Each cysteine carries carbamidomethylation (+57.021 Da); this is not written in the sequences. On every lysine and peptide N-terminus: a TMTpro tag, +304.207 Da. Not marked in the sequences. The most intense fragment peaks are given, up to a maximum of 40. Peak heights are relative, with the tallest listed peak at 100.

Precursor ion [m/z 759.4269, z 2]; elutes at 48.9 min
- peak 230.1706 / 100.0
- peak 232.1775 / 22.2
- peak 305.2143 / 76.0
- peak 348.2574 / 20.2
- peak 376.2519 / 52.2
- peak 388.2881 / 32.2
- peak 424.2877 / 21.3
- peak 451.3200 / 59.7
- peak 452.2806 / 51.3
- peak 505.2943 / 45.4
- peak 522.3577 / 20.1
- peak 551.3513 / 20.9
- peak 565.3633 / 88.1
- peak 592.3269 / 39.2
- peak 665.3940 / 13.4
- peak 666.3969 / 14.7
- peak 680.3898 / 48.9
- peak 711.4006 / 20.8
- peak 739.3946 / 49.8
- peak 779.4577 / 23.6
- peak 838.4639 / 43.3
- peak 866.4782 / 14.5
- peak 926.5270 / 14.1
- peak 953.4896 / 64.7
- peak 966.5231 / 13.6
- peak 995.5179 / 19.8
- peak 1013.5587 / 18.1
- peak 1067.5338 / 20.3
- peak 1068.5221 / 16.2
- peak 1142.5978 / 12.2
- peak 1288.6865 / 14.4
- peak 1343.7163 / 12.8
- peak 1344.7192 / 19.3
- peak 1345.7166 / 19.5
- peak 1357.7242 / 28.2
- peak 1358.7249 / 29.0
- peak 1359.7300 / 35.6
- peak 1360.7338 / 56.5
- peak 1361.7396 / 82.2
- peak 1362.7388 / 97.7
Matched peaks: 451.3200 = y1 | 565.3633 = y2 | 680.3898 = y3 | 779.4577 = y4 | 926.5270 = y5 | 1013.5587 = y6 | 1142.5978 = y7 | 376.2519 = b1 | 505.2943 = b2 | 592.3269 = b3 | 739.3946 = b4 | 838.4639 = b5 | 953.4896 = b6 | 1067.5338 = b7 | 348.2574 = a1 | 711.4006 = a4 | 305.2143 = tag ion
Best match: AESFVDNK, 99%
Mods: only the fixed ones; Molecular formula: C55[13C]14H110N12[15N]4O21; Theoretical neutral mass: 1516.8383 Da; Precursor mass error: +0.7 ppm; Explained intensity: 48%; Measured neutral mass: 1516.839 Da; Residues the ladder does not order: none

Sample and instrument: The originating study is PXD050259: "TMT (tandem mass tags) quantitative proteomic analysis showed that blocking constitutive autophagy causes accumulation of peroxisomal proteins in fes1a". Sample from Arabidopsis thaliana. Conditions of this sample: material: seedlings; medium: MS solid medium. Proteolytic enzyme: trypsin. The instrument was Q Exactive HF, and the fragmentation method was HCD.